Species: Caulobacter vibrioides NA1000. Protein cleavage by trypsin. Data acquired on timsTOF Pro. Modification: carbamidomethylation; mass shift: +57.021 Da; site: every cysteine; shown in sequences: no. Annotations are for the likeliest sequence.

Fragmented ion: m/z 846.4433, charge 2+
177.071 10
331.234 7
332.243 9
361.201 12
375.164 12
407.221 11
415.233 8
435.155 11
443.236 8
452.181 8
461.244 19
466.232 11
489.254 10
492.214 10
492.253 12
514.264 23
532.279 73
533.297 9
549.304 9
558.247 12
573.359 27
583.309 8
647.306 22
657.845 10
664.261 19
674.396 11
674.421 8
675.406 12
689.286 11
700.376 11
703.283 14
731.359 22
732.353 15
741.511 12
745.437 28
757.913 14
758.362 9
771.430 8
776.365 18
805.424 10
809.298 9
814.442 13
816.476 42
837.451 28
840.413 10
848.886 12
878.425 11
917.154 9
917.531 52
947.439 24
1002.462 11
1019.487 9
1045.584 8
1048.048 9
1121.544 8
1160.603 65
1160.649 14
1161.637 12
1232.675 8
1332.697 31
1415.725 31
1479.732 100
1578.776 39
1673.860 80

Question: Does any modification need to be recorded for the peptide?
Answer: Yes, the peptide has oxidation on M3.

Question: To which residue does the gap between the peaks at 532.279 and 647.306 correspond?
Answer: The spacing of 115.027 matches aspartate (D), whose residue mass is 115.027.

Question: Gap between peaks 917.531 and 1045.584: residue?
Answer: The gap amounts to 128.053; the matching residue is glutamine (Q) at residue mass 128.059.

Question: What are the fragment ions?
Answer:
331.23,y3 +LAK
573.36,y5 +LE
674.40,y6 +T
745.44,y7 +A
816.48,y8 +A
917.53,y9 +T
1045.58,y10 +Q
1160.60,y11 +D
1332.70,y13 +TA
1479.73,y14 +M(+15.99)
1578.78,y15 +V
461.24,b4
532.28,b5 +A
647.31,b6 +D
947.44,b9 +QTA
657.85,y13-H2O^2
1415.73,y14-CH4SO
731.36,y14-H2O^2
443.24,b4-H2O
514.26,b5-H2O
583.31,b6-CH4SO
814.44,precursor-CH4SO^2
837.45,precursor-H2O^2
435.16,int M(+15.99)TAD

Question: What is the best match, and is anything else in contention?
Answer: IVM(+15.99)TADQTAATLELAK
Estimated confidence: 99%